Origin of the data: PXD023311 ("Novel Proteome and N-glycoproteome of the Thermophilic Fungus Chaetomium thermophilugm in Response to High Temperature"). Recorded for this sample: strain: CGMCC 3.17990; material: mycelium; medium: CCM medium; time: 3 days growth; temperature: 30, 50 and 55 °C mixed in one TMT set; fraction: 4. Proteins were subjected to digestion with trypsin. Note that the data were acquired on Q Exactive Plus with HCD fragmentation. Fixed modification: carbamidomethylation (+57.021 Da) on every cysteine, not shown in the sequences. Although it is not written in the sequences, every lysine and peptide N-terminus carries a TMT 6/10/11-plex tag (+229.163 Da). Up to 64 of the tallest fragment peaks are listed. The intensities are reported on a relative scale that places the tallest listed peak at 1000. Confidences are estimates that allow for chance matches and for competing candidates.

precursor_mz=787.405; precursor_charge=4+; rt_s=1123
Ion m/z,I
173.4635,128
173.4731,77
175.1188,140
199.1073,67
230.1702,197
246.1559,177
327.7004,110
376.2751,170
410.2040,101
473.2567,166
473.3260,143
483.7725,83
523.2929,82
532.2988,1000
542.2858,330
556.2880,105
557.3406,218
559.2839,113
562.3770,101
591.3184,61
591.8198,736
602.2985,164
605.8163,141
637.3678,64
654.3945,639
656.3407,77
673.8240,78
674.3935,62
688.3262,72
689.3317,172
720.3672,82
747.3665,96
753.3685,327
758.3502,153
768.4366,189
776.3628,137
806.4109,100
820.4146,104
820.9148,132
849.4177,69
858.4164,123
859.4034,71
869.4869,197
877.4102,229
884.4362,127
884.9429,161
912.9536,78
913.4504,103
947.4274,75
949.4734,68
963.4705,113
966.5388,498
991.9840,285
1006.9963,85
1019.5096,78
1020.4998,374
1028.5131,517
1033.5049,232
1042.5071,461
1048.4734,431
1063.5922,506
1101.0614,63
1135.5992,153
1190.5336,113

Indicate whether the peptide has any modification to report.
No, none.

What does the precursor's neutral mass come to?
Mass (neutral) 3145.591 Da, computed as (m/z − 1.00728) × 4.

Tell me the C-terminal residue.
Arginine (R)

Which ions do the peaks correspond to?
175.1188 -> y(1) +R, 557.3406 -> y(5), 654.3945 -> y(6) +P, 327.7004 -> y(6)++, 768.4366 -> y(7) +N, 869.4869 -> y(8) +T, 966.5388 -> y(9) +P, 483.7725 -> y(9)++, 1063.5922 -> y(10) +P, 532.2988 -> y(10)++, 1135.5992 -> y(22)++, 473.2567 -> b(3) +DGA, 602.2985 -> b(4) +E, 689.3317 -> b(5) +S, 776.3628 -> b(6) +S, 877.4102 -> b(7) +T, 1190.5336 -> b(10) +PTD, 673.8240 -> b(11)++ +R, 820.4146 -> b(14)++ +PPV, 884.4362 -> b(15)++ +Q, 912.9536 -> b(16)++ +G, 963.4705 -> b(17)++ +T, 991.9840 -> b(18)++ +G, 1042.5071 -> b(19)++ +T, 637.3678 -> y(6)-NH3, 523.2929 -> y(10)-H2O++, 758.3502 -> b(6)-H2O, 859.4034 -> b(7)-H2O, 1033.5049 -> b(19)-H2O++, 849.4177 -> a(7), 199.1073 -> int. TP, 410.2040 -> int. PPTN, 230.1702 -> tag ion, 820.9148 -> b(14)++ 13C, 884.9429 -> b(15)++ 13C, 913.4504 -> b(16)++ 13C

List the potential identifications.
- DGAESSTPTDRPPVQGTGTPPTNPPVSVR | 0.99

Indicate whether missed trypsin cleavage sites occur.
No missed cleavages.

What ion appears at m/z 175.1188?
The identity of the m/z 175.1188 peak is y(1): the last residue (R), charge 1+.

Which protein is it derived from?
Cytochrome b561 domain-containing protein (CTHT_0026070, G0S6A6, Chaetomium thermophilum), residues 691 to 719.

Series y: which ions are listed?
y1, y5, y6, y7, y8, y9, y10 and y22.